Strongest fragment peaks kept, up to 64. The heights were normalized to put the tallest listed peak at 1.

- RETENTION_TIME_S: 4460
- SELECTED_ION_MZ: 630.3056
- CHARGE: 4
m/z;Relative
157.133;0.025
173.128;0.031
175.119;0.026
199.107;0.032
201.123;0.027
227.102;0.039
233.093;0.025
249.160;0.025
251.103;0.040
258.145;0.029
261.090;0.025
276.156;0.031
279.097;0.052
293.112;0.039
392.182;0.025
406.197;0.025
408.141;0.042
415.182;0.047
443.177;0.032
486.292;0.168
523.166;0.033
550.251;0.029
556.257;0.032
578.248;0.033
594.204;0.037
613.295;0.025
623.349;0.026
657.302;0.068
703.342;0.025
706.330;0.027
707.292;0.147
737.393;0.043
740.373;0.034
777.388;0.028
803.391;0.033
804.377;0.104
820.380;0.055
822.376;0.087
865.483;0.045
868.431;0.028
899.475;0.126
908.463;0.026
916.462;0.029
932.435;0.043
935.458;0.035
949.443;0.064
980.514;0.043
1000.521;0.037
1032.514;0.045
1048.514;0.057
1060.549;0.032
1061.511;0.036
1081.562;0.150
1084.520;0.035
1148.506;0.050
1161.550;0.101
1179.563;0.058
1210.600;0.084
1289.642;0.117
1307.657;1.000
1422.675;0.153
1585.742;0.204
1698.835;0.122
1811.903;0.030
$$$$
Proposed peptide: LADDYEILYDPETDKNHPLEK
Match confidence: 99%
Formula: C112H168N26O40
Monoisotopic mass: 2517.1911 Da
Mass error: +0.9 ppm
Intensity explained: 67%
Residues whose order the peaks leave open: L1-D4, P18-L19, E20-K21
Peaks accounted for: [(276.156, "y2+"), (486.292, "y4+"), (623.349, "y5+"), (737.393, "y6+"), (865.483, "y7+"), (980.514, "y8+"), (1081.562, "y9+"), (1210.600, "y10+"), (1307.657, "y11+"), (1422.675, "y12+"), (1585.742, "y13+"), (1698.835, "y14+"), (1811.903, "y15+"), (415.182, "b4+"), (578.248, "b5+"), (707.292, "b6+"), (820.380, "b7+"), (258.145, "y2-H2O+"), (1289.642, "y11-H2O+"), (703.342, "y12-NH3++"), (157.133, "a2+"), (550.251, "a5+"), (199.107, "internal-PE-CO"), (227.102, "internal-PE"), (251.103, "internal-DY-CO"), (279.097, "internal-DY"), (293.112, "internal-YE"), (392.182, "internal-LYD"), (406.197, "internal-YEI"), (408.141, "internal-DYE"), (443.177, "internal-DPET"), (523.166, "internal-DDYE")]

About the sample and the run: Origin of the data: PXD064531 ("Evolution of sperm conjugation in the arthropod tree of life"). The enzyme used for digestion was trypsin. Run on Orbitrap Fusion Lumos.